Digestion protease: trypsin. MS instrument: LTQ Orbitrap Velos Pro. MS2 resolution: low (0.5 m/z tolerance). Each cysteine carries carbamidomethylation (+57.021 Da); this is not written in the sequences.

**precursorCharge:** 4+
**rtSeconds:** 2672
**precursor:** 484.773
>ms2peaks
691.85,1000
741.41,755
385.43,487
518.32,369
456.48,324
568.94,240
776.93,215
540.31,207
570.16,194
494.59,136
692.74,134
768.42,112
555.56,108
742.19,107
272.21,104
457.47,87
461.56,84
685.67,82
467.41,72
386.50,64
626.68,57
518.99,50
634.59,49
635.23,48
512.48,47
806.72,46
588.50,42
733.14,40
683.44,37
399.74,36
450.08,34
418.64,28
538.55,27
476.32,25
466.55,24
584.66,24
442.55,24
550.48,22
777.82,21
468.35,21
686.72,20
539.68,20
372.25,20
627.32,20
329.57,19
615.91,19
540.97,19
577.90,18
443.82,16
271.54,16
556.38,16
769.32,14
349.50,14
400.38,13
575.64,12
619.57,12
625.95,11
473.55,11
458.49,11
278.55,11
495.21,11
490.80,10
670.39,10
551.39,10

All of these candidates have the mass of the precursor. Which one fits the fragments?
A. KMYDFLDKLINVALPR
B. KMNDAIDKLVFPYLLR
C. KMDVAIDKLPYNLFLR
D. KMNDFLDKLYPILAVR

The peptide is KMYDFLDKLINVALPR (A).

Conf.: confident, 99%
Assigned peaks: {"272.21": "y2", "385.43": "y3", "456.48": "y4", "555.56": "y5", "626.68": "y11(2+)", "634.59": "b10(2+)", "691.85": "b11(2+)", "494.59": "b12(3+)", "518.32": "b13(3+)", "568.94": "b9-H2O(2+)", "386.50": "y3 13C", "556.38": "y5 13C"}